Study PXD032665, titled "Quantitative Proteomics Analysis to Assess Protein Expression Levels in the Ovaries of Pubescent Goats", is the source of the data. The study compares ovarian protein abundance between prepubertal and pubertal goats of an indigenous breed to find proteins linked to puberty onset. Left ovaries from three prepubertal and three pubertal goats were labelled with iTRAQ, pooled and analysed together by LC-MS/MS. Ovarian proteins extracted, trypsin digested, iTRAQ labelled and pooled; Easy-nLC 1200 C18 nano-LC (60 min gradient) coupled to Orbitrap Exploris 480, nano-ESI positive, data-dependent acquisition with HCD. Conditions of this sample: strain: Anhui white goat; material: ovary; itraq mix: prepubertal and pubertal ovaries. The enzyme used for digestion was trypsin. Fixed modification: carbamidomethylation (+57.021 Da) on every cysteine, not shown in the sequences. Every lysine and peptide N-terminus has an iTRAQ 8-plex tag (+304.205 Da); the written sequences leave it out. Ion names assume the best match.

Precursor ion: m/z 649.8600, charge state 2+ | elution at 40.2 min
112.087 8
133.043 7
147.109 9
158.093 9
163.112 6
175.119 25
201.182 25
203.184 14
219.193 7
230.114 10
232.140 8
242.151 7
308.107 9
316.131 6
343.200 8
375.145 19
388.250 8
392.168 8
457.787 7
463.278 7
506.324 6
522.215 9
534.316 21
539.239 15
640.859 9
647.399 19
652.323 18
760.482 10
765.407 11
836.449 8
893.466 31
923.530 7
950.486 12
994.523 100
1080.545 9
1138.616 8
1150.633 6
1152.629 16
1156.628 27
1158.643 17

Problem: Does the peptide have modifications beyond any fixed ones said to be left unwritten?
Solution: No, none.

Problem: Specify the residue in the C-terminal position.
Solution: Residue: arginine (R).

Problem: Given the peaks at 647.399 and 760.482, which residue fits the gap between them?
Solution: Gap 113.083: leucine or isoleucine (L/I), residue mass 113.084.

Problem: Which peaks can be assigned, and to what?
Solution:
175.119,y1
232.140,y2
392.168,y3
539.239,y4
652.323,y5
765.407,y6
836.449,y7
893.466,y8
463.278,b2
534.316,b3
647.399,b4
760.482,b5
158.093,y1-NH3
375.145,y3-NH3
522.215,y4-NH3
506.324,a3
640.859,precursor-H2O++
242.151,internal GAI
308.107,internal FC
112.087,immonium R-NH3
133.043,immonium C(cam)

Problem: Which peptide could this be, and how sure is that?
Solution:
#1 TGAILFCGR, 99%

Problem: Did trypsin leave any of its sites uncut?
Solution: None present.

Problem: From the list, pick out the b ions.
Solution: b2, b3, b4 and b5.

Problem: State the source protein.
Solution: Serpin B6 (LOC102174613, A0A452FER4), residues 428 to 436; the same sequence is also encoded elsewhere (other genes: 14).

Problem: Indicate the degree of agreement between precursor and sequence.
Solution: Calculation gives m/z 649.8632, hence an error of -5.0 ppm.